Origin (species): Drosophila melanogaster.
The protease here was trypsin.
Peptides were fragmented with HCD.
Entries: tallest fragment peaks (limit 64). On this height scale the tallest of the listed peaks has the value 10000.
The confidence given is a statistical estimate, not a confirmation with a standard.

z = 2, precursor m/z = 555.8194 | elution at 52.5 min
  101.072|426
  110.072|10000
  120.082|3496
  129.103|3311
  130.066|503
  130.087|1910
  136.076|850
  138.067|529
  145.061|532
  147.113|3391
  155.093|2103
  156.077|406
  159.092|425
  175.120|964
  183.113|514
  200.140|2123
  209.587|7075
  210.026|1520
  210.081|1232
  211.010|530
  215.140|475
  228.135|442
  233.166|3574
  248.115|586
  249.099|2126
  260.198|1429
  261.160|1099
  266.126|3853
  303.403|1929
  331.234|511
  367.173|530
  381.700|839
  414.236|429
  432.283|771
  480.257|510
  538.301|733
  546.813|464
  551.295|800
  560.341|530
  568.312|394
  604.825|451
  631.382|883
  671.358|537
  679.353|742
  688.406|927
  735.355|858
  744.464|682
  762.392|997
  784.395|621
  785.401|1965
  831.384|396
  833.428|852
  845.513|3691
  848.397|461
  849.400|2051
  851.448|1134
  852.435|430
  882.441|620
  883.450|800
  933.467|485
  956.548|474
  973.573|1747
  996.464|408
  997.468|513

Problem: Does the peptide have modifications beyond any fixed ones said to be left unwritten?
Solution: Nope.

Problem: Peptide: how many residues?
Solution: A total of 10 residues.

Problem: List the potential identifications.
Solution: HQTIAQTAIK
Chance of being right: 0.99

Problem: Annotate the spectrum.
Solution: 147.11 = y1; 260.20 = y2; 331.23 = y3; 432.28 = y4; 560.34 = y5; 631.38 = y6; 744.46 = y7; 845.51 = y8; 973.57 = y9; 266.13 = b2; 367.17 = b3; 480.26 = b4; 551.30 = b5; 679.35 = b6; 851.45 = b8; 129.10 = y1-H2O; 130.09 = y1-NH3; 956.55 = y9-NH3; 248.12 = b2-H2O; 249.10 = b2-NH3; 762.39 = b7-H2O; 381.70 = b7-H2O++; 833.43 = b8-H2O; 546.81 = precursor-H2O++; 215.14 = int TI; 414.24 = int QTIA; 101.07 = Imm-Q; 110.07 = Imm-H

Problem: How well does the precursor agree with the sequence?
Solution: Against the calculated m/z of 555.8169, the error is +4.4 ppm.

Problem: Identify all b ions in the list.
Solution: b2, b3, b4, b5, b6 and b8.

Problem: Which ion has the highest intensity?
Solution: m/z 110.072 is due to Imm-H, that is, the immonium ion of histidine.